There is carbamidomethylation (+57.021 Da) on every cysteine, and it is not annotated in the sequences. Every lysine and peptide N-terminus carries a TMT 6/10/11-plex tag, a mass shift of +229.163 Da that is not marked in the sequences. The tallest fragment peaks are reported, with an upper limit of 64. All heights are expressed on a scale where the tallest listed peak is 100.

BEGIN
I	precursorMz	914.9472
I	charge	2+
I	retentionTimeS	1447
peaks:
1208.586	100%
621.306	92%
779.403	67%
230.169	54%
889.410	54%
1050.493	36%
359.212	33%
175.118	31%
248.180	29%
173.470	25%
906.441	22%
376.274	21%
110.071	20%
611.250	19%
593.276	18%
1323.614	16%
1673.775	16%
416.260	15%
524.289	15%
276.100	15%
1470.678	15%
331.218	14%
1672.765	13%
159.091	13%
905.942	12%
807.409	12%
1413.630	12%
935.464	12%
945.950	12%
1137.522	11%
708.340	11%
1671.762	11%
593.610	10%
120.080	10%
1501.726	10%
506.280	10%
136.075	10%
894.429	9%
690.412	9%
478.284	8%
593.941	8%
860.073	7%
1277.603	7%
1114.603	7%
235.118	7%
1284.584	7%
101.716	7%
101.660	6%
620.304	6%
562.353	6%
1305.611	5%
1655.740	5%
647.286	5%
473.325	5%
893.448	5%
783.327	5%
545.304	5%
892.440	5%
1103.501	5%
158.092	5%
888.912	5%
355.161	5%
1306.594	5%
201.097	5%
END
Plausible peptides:
  EFDSVQDSFELQR [0.99]
Modified residues: only the fixed ones | Elemental formula: C77[13C]4H122N19[15N]O28 | Theoretical neutral mass: 1827.8842 Da | Precursor mass error: -2.4 ppm | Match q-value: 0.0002 | Taxon: Chaetomium thermophilum | Neutral mass: 1827.880 Da | Order not fixed by the main ion series: L11-Q12
Annotated peaks:
175.12: y1
416.26: y3
545.30: y4
779.40: y6
894.43: y7
1208.59: y10
1323.61: y11
1470.68: y12
359.21: b1
506.28: b2
621.31: b3
708.34: b4
807.41: b5
935.46: b6
1050.49: b7
1137.52: b8
1284.58: b9
1413.63: b10
158.09: y1-NH3
1305.61: y11-H2O
1306.59: y11-NH3
331.22: a1
478.28: a2
905.94: p-H2O++
906.44: p-NH3++
120.08: F immonium
230.17: cleaved tag

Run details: Sample species: Thermochaetoides thermophila. Experimental condition: strain: CGMCC 3.17990; material: mycelium; medium: CCM medium; time: 3 days growth; temperature: 30, 50 and 55 °C mixed in one TMT set; fraction: 3. Protease used: trypsin. Peptides were fragmented with HCD and the spectra were recorded on Q Exactive Plus.